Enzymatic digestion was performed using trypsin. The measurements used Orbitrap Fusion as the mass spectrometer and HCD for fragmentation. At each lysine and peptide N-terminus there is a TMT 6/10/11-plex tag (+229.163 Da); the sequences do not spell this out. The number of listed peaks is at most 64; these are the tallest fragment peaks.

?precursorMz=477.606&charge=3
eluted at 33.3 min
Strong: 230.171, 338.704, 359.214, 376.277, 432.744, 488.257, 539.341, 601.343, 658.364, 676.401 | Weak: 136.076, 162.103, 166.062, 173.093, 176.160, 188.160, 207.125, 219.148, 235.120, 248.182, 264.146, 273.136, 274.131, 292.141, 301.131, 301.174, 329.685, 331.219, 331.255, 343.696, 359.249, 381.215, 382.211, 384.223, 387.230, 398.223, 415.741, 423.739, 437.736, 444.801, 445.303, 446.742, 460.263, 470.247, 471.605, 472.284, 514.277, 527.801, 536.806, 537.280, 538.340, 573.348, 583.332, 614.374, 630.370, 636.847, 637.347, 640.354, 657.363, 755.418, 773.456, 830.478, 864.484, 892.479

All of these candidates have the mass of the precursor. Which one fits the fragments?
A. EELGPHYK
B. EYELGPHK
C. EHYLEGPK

A fits best. Matched b and y ions by option: 17 for A, 3 for B and 3 for C.

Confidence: 0.99
Peak annotations: 376.28 -> y_1; 539.34 -> y_2; 676.40 -> y_3; 338.70 -> y_3²⁺; 773.46 -> y_4; 387.23 -> y_4²⁺; 830.48 -> y_5; 415.74 -> y_5²⁺; 472.28 -> y_6²⁺; 536.81 -> y_7²⁺; 359.21 -> b_1; 488.26 -> b_2; 601.34 -> b_3; 658.36 -> b_4; 755.42 -> b_5; 892.48 -> b_6; 446.74 -> b_6²⁺; 359.25 -> y_1-NH3; 527.80 -> y_7-H2O²⁺; 470.25 -> b_2-H2O; 583.33 -> b_3-H2O; 640.35 -> b_4-H2O; 437.74 -> b_6-H2O²⁺; 331.22 -> a_1; 460.26 -> a_2; 573.35 -> a_3; 630.37 -> a_4; 864.48 -> a_6; 471.61 -> parent-H2O³⁺; 207.13 -> int(PH-CO); 235.12 -> int(PH); 273.14 -> int(HY-CO); 292.14 -> int(GPH); 301.13 -> int(HY); 136.08 -> Y immonium; 230.17 -> cleaved tag